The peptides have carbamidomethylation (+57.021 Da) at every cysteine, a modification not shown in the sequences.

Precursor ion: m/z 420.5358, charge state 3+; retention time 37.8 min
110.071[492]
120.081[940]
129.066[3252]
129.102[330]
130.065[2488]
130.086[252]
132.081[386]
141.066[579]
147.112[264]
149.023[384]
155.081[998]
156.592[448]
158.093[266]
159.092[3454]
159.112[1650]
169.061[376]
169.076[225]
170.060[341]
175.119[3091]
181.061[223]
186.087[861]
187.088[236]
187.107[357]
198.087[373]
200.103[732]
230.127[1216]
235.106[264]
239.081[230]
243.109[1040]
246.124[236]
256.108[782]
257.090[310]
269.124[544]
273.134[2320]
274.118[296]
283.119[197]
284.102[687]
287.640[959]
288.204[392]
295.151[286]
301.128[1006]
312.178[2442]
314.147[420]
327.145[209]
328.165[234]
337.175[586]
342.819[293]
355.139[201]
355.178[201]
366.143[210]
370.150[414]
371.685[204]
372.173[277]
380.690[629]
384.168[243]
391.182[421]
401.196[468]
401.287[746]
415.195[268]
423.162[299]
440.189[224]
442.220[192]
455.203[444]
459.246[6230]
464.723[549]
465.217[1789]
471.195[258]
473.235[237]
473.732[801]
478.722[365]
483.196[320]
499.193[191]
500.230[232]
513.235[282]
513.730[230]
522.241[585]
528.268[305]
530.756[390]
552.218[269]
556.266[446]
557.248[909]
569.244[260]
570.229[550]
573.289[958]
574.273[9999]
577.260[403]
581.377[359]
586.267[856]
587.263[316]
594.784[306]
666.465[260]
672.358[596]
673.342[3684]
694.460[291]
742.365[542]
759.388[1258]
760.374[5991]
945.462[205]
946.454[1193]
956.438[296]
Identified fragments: 175.119 y1 +R, 312.178 y2 +H, 156.592 y2++, 459.246 y3 +F, 230.127 y3++, 574.273 y4 +N[+0.9840], 287.640 y4++, 673.342 y5 +V, 337.175 y5++, 760.374 y6 +S, 380.690 y6++, 946.454 y7 +W, 473.732 y7++, 530.756 y8++ +N, 594.784 y10++ +GA, 129.066 b2 +AG, 200.103 b3 +A, 314.147 b4 +N, 500.230 b5 +W, 587.263 b6 +S, 158.093 y1-NH3, 295.151 y2-NH3, 442.220 y3-NH3, 556.266 y4-H2O, 557.248 y4-NH3, 742.365 y6-H2O, 371.685 y6-H2O++, 372.173 y6-NH3++, 464.723 y7-H2O++, 465.217 y7-NH3++, 522.241 y8-NH3++, 586.267 y10-NH3++, 483.196 b5-NH3, 569.244 b6-H2O, 570.229 b6-NH3, 159.112 internal SV-CO, 186.087 internal AN, 187.107 internal SV, 243.109 internal GAN, 246.124 internal WS-CO, 256.108 internal WS-H2O, 273.134 internal NW-CO, 274.118 internal WS, 301.128 internal NW, 110.071 H immonium, 120.081 F immonium, 159.092 W immonium
Assignment: AGANWSVN[+0.9840]FHR
Match confidence: 99%
Other candidates: none
PTMs: deamidation on N8
Precursor error: +1.0 ppm
Source protein: Fizzy-related protein homolog (FZR1, Q9UM11)

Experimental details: Origin (species): Homo sapiens. The digestion used trypsin. Dissociation method: HCD.